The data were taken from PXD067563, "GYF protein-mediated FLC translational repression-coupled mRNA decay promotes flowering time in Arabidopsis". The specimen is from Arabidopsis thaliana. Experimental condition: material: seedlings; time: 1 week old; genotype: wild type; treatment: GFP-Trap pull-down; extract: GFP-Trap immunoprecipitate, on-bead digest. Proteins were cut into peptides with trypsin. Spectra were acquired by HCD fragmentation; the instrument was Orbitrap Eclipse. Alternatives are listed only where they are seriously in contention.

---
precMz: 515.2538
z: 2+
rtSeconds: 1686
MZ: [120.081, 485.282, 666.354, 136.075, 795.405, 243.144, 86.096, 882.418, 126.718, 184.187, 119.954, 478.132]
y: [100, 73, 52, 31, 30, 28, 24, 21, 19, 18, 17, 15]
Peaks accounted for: 666.354 (y6); 795.405 (y7); 882.418 (y8); 120.081 (F immonium); 136.075 (Y immonium)
Likeliest peptide: FSEATVGYR
ID confidence: fairly confident, 90%
Not ruled out: none close
Modifications: none
Theoretical neutral mass: 1028.4927 Da
Order taken from the database: A4-R9